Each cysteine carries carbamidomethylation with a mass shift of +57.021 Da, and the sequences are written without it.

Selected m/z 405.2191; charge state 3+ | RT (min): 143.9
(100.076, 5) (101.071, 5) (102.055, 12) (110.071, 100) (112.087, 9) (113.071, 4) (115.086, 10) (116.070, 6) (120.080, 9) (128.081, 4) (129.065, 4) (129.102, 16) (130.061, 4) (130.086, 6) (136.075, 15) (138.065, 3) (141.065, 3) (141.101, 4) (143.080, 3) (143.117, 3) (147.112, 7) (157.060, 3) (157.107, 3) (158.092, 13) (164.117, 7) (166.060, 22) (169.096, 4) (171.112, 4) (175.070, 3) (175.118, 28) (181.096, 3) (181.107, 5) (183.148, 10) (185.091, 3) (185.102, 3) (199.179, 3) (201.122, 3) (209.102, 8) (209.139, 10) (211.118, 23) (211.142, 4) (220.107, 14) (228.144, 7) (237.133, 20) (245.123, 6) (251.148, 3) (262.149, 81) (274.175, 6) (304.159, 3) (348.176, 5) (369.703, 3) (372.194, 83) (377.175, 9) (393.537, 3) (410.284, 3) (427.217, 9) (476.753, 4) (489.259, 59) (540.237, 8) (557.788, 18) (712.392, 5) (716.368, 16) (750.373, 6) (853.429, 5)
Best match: VHARPIYDSR
Certainty: 0.99
Formula: C53H84N18O15; Calculated monoisotopic mass: 1212.6364 Da; Mass error: -0.7 ppm; Share of listed intensity explained: 66%; Bond coverage: 7 of 9; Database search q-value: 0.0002; Observed mass: 1212.635 Da
Labelled peaks: 110.071 is immonium H; 372.194 is y9+++; 262.149 is y2+; 489.259 is y8++; 175.118 is y1+; 237.133 is b2+; 557.788 is y9++; 136.075 is immonium Y; 158.092 is y1-NH3+; 209.139 is a2+; 183.148 is int(PI-CO); 112.087 is immonium R-NH3; 377.175 is y3+; 540.237 is y4+; 209.102 is int(HA); 228.144 is int(AR); 245.123 is y2-NH3+; 750.373 is y6+; 181.107 is int(HA-CO); 211.142 is int(PI); 476.753 is b8++; 157.107 is y1-H2O+

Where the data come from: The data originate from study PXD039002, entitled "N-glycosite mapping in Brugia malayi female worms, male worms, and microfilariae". This one is from Brugia malayi. Recorded for this sample: material: whole worms; time: adult male; treatment: PNGase F deglycosylation in 18O water; extract: total tryptic peptides (no enrichment). Digested with trypsin. Spectra from Q Exactive.